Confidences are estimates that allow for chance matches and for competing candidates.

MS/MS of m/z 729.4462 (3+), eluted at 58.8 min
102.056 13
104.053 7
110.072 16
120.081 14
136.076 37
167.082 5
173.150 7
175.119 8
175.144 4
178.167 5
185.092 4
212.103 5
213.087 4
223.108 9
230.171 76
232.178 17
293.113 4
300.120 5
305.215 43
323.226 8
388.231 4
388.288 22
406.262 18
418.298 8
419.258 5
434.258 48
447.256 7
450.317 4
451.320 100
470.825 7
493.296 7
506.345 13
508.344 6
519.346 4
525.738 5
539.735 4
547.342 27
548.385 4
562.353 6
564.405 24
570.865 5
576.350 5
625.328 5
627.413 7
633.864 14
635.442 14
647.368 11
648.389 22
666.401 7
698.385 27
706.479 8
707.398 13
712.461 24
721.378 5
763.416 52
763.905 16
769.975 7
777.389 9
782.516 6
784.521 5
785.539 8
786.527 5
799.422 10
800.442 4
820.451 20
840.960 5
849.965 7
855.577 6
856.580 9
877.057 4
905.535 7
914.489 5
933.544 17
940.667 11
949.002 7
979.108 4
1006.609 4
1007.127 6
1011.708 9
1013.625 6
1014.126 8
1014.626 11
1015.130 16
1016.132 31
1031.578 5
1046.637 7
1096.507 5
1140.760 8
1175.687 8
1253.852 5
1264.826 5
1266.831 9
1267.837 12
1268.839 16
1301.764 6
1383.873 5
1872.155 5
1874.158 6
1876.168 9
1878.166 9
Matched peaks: y1+ +K(tmtpro) (451.320), y3++ +GK(tmtpro) (470.825), y4++ +A (506.345), y5++ +E (570.865), y6++ +L (627.413), y8++ +GI (712.461), y9++ +N(deam) (769.975), b1+ +(tmtpro)-E (434.258), b2+ +L (547.342), b3+ +T (648.389), b4+ +N(deam) (763.416), y5-NH3++ (562.353), a1+ (406.262), a2+ (519.346), imm(E) (102.056), whole tag (305.215)
Leading candidate: (tmtpro)-ELTN(deam)GILEAGK(tmtpro)K(tmtpro)
Estimated probability: 0.99
Elemental formula: C79[13C]21H171N17[15N]6O29; Calculated mass: 2185.3140 Da; Cleavages seen: 9 of 11; Observed mass: 2185.317 Da; Stretches of unproven order: G5-I6, G10-K11

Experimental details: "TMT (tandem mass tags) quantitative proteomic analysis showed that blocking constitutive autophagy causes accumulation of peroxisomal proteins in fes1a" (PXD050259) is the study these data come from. organism=Arabidopsis thaliana. Experimental condition: material: seedlings; medium: MS solid medium. Digested with trypsin. The measurements used Q Exactive HF as the mass spectrometer and HCD for fragmentation.